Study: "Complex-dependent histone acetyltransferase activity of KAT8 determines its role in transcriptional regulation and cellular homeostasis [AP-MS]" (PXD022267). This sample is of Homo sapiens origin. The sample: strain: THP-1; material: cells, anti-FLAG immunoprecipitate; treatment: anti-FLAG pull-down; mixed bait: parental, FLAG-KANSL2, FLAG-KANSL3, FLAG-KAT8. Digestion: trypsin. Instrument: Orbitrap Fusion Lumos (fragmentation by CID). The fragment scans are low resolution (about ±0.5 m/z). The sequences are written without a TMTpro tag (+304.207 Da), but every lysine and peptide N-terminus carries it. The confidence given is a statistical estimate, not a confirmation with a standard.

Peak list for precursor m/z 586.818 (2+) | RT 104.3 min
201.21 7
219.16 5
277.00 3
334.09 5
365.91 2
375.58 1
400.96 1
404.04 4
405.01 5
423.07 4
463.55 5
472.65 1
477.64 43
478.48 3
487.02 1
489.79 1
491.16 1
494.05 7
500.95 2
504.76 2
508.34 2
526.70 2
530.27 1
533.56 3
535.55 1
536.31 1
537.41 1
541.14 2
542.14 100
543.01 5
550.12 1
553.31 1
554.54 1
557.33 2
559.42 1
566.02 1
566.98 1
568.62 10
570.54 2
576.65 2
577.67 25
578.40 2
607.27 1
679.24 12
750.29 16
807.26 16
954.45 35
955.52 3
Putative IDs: {"NFLAGFEA": "near certain"}
Modifications: only the fixed ones; Formula: C49[13C]7H82N10[15N]2O15; Calculated mass: 1171.6198 Da; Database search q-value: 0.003; Observed mass: 1171.621 Da; Cleavage: one end was not made by the enzyme; Residues whose order the peaks leave open: N1-L3, E7-A8
Assignments: y3 (365.91), y4-H2O (405.01), y4 (423.07), y5 (494.05), precursor-H2O²⁺ (577.67), b3 (679.24), b4 (750.29), b5 (807.26), b6 (954.45), b6 isotope (955.52)